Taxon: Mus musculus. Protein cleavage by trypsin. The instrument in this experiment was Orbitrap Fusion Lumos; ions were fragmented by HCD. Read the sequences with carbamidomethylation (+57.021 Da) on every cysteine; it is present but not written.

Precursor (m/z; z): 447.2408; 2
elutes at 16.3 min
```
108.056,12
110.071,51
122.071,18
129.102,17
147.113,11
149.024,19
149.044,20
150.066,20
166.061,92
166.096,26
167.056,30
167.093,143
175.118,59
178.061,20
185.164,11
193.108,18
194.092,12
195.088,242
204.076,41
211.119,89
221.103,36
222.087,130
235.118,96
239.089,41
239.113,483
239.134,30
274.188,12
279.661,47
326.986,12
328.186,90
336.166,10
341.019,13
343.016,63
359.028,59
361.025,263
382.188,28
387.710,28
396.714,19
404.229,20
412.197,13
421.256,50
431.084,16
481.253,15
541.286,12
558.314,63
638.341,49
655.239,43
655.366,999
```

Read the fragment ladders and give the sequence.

The precursor has m/z 447.2408 and charge 2+, which gives a neutral mass of 892.467 Da.

The y ions, taken from the C-terminus, build up from water plus a proton (19.018):
y1 175.118: +156.100 = R
y2 274.188: +99.070 = V
y3 421.256: +147.068 = F
y4 558.314: +137.058 = H
y5 655.366: +97.052 = P
Mass difference, last y ion to MH+: 238.11 = possibly H + T (order not shown)

b-ion ladder, read starting at the N-terminus, from a single proton (1.007):
b2 239.113: +238.106 = possibly H + T (order not shown)
b3 336.166: +97.053 = P

What the steps support is [gap 238.106]PHFVR; they leave the rest open.

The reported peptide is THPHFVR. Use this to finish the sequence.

The gap of 238.106 is TH, calculated 238.107.
Whole peptide: calculated 892.467 Da, measured 892.467.

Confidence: 99%
Fragment matches: imm. H 110.071; y1 175.118; a2 211.119; b2-H2O 221.103; int HP 235.118; b2 239.113; y2 274.188; y4 2+ 279.661; y5 2+ 328.186; b3 336.166; int PHF 382.188; y6 2+ 396.714; y3-NH3 404.229; y3 421.256; int PHFV 481.253; y4-NH3 541.286; y4 558.314; y5-NH3 638.341; y5 655.366